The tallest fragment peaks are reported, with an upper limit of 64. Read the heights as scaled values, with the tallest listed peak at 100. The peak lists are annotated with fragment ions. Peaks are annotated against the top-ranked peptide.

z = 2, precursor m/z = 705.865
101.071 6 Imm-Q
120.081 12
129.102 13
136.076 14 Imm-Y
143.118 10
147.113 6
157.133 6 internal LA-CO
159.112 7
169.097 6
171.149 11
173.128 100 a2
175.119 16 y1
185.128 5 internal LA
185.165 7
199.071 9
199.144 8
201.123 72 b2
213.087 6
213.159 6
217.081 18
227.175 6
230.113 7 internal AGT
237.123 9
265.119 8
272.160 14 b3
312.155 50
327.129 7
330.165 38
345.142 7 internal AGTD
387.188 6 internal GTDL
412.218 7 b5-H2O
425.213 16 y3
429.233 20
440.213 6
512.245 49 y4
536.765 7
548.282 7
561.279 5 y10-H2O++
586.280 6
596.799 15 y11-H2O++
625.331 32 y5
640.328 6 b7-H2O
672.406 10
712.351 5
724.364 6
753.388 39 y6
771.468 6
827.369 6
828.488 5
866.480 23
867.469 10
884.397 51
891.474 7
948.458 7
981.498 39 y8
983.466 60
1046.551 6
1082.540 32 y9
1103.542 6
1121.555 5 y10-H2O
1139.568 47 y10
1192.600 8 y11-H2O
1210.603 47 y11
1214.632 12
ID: SLAGTDLQISSYR
Confidence: 0.99
Elemental formula: C60H99N17O22; Calculated monoisotopic mass: 1409.7151 Da; Bonds covered: 9 of 12; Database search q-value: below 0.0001; Precursor neutral mass: 1409.715 Da
Further peaks fit a co-eluting peptide: DTLVVGDDTFTTK (2+), giving 147.11 [y1], 217.08 [b2], 330.17 [b3], 429.23 [b4], 712.35 [y6], 884.40 [y8], 983.47 [y9]

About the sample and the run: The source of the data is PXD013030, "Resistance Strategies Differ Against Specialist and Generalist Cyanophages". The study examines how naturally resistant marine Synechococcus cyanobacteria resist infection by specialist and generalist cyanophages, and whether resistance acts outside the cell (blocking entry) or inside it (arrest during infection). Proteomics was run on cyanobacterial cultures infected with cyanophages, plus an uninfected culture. Experimental condition: organism: Synechococcus; treatment: cyanophage infection. Enzyme: trypsin. The instrument in this experiment was Q Exactive; ions were fragmented by HCD.